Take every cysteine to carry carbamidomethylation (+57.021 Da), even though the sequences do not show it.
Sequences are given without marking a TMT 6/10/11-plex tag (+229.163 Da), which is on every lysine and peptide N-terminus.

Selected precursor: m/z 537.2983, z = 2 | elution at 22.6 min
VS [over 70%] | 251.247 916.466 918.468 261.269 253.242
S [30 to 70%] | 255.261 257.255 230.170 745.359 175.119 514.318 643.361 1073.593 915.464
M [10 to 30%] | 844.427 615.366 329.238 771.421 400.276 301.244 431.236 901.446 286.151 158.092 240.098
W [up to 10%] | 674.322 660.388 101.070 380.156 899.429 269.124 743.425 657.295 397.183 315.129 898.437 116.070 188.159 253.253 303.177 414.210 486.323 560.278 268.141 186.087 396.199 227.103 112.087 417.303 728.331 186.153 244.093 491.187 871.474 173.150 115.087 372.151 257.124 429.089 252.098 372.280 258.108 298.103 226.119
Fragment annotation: 175.119: y1, 303.177: y2, 431.236: y3, 560.278: y4, 674.322: y5, 745.359: y6, 329.238: b1, 400.276: b2, 514.318: b3, 643.361: b4, 771.421: b5, 158.092: y1-NH3, 286.151: y2-NH3, 414.210: y3-NH3, 657.295: y5-NH3, 728.331: y6-NH3, 301.244: a1, 372.280: a2, 486.323: a3, 615.366: a4, 743.425: a5, 1073.593: precursor, 315.129: internal ANE, 372.151: internal NEQ, 101.070: imm Q, 112.087: imm R-NH3, 230.170: intact tag
Proposed peptide: VANEQQR, very high, 99%
PTMs: only the fixed ones | Mass error: -0.7 ppm | Explained intensity: 40% | Bond coverage: 6 of 6 | Protein: MICOS complex subunit MIC60 (MGAL_10B032260, A0A8B6F587) | Position in protein: 415-421 | Protein's organism: Mytilus galloprovincialis | Observed mass: 1072.582 Da | Order not shown by the fragments: none

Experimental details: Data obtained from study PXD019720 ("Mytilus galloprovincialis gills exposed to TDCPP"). Organism(s): Mytilus galloprovincialis. Sample details: run type: fraction series; material: gills; mixed conditions: control, solvent control (acetone) and TDCPP 10 µg/L at 7 and 28 days; extract: high pH reversed-phase peptide fraction; fraction: fraction 1. The protein sample was treated with trypsin for digestion. The peptides were measured on LTQ Orbitrap Elite.